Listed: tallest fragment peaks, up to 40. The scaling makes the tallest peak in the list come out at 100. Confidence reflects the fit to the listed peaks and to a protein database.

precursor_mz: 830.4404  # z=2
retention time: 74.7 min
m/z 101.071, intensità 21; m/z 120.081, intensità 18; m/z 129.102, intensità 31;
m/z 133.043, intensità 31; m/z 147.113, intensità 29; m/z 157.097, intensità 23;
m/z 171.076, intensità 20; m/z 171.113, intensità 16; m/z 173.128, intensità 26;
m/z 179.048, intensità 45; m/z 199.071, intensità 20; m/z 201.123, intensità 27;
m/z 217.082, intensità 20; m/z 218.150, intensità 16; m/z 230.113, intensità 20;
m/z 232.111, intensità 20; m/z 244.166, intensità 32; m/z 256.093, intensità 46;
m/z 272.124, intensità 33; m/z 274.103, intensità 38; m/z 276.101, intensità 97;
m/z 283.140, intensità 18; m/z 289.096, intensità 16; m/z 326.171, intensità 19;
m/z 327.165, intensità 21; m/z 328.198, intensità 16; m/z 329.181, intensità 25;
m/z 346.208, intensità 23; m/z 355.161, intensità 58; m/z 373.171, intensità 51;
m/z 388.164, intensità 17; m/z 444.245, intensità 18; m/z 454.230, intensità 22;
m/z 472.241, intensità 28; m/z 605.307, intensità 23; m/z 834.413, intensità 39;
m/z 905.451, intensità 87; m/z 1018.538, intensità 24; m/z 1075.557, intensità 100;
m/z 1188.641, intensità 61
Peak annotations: y1+ +K (147.113), y2+ +A (218.150), y3+ +Q (346.208), y5+ +C(cam)V (605.307), y7+ +TQ (834.413), y8+ +A (905.451), y9+ +I (1018.538), y10+ +G (1075.557), y11+ +L (1188.641), b2+ +VG (157.097), b3+ +D (272.124), b4+ +T (373.171), b5+ +V (472.241), y2-NH3+ (201.123), y3-H2O+ (328.198), y3-NH3+ (329.181), b4-H2O+ (355.161), b5-H2O+ (454.230), a2+ (129.102), a5+ (444.245), int. LG (171.113), int. DT-H2O (199.071), int. DT (217.082), int. TQ (230.113), int. GDT-H2O (256.093), int. GDT (274.103), int. QC(cam) (289.096), int. QC(cam)V (388.164), immonium Q (101.071), immonium C(cam) (133.043)
Putative peptide: VGDTVLGIATQC(cam)VQAK, 99%
Mods: carbamidomethylation on C12
Monoisotopic mass: 1658.8662 Da
Precursor error: +0.1 ppm
Share of listed intensity explained: 76%
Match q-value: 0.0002
Protein's organism: Brugia malayi
Precursor neutral mass: 1658.866 Da
Residues the ladder does not order: V1-G2, T10-Q11, C12-V13

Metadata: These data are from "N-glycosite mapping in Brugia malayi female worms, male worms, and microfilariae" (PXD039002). The analysed material came from Brugia malayi. Experimental condition: material: microfilariae; time: microfilariae; treatment: PNGase F deglycosylation in 18O water; extract: total tryptic peptides (no enrichment). Digestion: trypsin. Tandem mass spectra were obtained on Q Exactive by means of HCD fragmentation.